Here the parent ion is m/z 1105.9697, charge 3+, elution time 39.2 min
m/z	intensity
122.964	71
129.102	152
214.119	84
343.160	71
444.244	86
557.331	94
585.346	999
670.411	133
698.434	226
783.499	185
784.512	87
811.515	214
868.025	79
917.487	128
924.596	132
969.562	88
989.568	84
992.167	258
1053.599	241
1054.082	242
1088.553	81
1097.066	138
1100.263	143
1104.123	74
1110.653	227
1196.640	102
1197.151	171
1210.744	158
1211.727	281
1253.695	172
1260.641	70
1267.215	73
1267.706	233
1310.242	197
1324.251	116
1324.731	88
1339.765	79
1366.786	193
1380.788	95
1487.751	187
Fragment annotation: 585.35 = y5 | 698.43 = y6 +I | 811.52 = y7 +I | 924.60 = y8 +I | 1110.65 = y10 +GE | 1211.73 = y11 +T | 1339.77 = y12 +Q | 1053.60 = y19²⁺ | 1267.22 = y23²⁺ | 444.24 = b4 | 557.33 = b5 +I | 670.41 = b6 +L | 783.50 = b7 +L | 969.56 = b9 +GE | 1210.74 = b11 +KI | 1196.64 = b22²⁺ | 129.10 = y1-H2O | 214.12 = VN internal | 343.16 = VNE internal | 1197.15 = b22²⁺ M+1
Assignment: KLSDILLGEKIPLDVVNEQTGEIIIPANRK (90%)
Chemical formula: C148H255N39O46 | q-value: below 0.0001 | Source protein: DNA-directed RNA polymerase subunit beta (rpoB, B2UQY2) | Residues: 925-954 | Taxon: Akkermansia muciniphila | Neutral mass: 3314.887 Da | Stretches of unproven order: K1-D4, G8-E9, K10-I11, P12-E18, G21-E22, P26-K30

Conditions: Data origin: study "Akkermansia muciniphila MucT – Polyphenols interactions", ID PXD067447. The material is from Akkermansia muciniphila ATCC BAA-835. Recorded for this sample: strain: MucT (ATCC BAA-835); material: cells; medium: basal medium; treatment: vehicle control; time: 21 h. Digested with trypsin. Acquisition: HCD on Orbitrap Exploris 480.